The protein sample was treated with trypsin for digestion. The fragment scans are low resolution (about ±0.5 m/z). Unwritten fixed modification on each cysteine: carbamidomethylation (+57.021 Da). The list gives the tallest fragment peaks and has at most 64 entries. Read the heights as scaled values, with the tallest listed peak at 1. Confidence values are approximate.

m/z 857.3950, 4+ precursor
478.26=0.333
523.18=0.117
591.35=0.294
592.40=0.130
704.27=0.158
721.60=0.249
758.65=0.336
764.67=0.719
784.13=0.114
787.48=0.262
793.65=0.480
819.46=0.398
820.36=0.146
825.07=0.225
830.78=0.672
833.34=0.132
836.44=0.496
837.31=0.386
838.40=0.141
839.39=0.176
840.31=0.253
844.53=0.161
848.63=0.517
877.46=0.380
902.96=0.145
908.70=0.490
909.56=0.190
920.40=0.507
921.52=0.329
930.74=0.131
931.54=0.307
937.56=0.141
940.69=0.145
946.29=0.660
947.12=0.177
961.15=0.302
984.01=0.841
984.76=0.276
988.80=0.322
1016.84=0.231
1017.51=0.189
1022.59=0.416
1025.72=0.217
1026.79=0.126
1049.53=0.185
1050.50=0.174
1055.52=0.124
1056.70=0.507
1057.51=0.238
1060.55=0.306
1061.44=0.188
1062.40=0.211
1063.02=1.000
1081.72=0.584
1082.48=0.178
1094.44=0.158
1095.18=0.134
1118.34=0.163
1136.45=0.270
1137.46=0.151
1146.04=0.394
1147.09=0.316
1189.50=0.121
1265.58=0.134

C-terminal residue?
Lysine, K.

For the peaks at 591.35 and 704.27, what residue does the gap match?
The step is 112.92; leucine or isoleucine (L/I) has residue mass 113.08 and matches it.

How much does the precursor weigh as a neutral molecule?
By the relation M = (m/z − 1.00728) × 4, M is 3425.551 Da.

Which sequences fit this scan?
{"LQPRPPAEGVQKEDEDADGEESETDIIDDTK": "99%"}

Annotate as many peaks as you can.
478.26,y(4)
591.35,y(5)
704.27,y(6)
920.40,y(8)
1049.53,y(9)
1136.45,y(10)
1265.58,y(11)
784.13,y(14)^2+
988.80,b(18)^2+
1081.72,b(20)^2+
721.60,b(20)^3+
1146.04,b(21)^2+
1189.50,b(22)^2+
793.65,b(22)^3+
836.44,b(23)^3+
908.70,b(25)^3+
984.01,b(27)^3+
1060.55,b(29)^3+
1094.44,b(30)^3+
819.46,y(7) or y(15)^2+
921.52,y(8) iso1
1137.46,y(10) iso1

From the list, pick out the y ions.
y4, y5, y6, y8, y9, y10, y11 and y14.

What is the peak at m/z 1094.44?
What appears at m/z 1094.44 is b(30)^3+, namely the first 30 residues (LQPRPPAEGVQKEDEDADGEESETDIIDDT), charge 3+.

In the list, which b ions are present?
b18, b20, b21, b22, b23, b25, b27, b29 and b30.